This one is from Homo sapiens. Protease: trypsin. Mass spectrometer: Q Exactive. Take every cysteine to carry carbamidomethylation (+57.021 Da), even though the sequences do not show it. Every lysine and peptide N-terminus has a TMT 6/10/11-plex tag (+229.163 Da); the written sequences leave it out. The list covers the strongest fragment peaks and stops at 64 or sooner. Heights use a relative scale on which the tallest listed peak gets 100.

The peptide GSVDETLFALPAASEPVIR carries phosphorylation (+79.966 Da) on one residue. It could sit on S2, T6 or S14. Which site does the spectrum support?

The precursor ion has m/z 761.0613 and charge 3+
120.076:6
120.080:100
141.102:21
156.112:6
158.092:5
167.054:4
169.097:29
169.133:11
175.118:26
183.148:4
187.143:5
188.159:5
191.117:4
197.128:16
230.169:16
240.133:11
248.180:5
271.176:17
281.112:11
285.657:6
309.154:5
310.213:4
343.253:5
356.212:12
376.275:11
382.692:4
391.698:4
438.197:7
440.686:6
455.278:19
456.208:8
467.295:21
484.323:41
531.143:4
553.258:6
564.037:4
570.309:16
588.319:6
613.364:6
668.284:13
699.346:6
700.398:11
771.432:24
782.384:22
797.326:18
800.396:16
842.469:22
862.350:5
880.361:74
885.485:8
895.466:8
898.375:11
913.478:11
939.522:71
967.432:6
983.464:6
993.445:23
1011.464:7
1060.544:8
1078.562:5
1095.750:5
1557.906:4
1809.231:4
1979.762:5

The modified residue is S2: GS[+79.9663]VDETLFALPAASEPVIR. Fits S2, not T6: b3+ at 553.258, b4+ at 668.284 and b5+ at 797.326. Looking at y7+ at 771.432, y8+ at 842.469 and y9+ at 939.522, the match is with S2, not with S14.

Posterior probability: 99%
Peaks accounted for: 120.080 [F immonium] | 141.102 [internal PA-CO] | 158.092 [y1-NH3+] | 169.097 [internal PA] | 169.133 [internal PV-CO] | 175.118 [y1+] | 197.128 [internal PV] | 230.169 [intact tag] | 240.133 [internal PAA] | 271.176 [y2-NH3+] | 310.213 [internal PVI] | 356.212 [b2-H3PO4+] | 455.278 [b3-H3PO4+] | 456.208 [internal PAASE] | 467.295 [y4-NH3+] | 484.323 [y4+] | 553.258 [b3+] | 570.309 [b4-H3PO4+] | 613.364 [y5+] | 668.284 [b4+] | 699.346 [b5-H3PO4+] | 700.398 [y6+] | 771.432 [y7+] | 797.326 [b5+] | 800.396 [b6-H3PO4+] | 842.469 [y8+] | 880.361 [b6-H2O+] | 898.375 [b6+] | 913.478 [b7-H3PO4+] | 939.522 [y9+] | 983.464 [a7+] | 993.445 [b7-H2O+] | 1011.464 [b7+] | 1060.544 [b8-H3PO4+]